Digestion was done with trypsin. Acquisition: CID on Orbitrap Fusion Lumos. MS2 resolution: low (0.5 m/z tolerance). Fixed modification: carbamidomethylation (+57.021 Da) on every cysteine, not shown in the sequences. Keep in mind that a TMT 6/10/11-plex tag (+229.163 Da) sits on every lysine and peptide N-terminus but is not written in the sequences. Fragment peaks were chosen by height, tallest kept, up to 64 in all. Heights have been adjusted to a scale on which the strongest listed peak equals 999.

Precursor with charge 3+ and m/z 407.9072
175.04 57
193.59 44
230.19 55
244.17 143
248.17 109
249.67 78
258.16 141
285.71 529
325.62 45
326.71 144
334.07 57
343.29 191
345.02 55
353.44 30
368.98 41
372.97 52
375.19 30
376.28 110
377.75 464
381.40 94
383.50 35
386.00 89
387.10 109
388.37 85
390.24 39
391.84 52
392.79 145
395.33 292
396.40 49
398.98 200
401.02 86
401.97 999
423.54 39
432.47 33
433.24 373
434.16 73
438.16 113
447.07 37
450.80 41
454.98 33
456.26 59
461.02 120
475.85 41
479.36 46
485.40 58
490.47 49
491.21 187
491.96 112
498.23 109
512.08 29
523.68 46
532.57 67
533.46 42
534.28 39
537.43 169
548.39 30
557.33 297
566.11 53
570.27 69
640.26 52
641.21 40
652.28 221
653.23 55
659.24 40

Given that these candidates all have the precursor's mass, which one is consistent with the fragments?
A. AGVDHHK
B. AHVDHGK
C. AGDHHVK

B, peptide AHVDHGK. The number of matched b and y ions is 6 for A, 13 for B and 5 for C.

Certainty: 0.98
Peaks accounted for: 376.28 (y1), 433.24 (y2), 570.27 (y3), 285.71 (y3++), 343.29 (y4++), 392.79 (y5++), 438.16 (b2), 537.43 (b3), 652.28 (b4), 326.71 (b4++), 395.33 (b5++), 401.97 (precursor-H2O+++), 434.16 (y2 M+1), 653.23 (b4 M+1)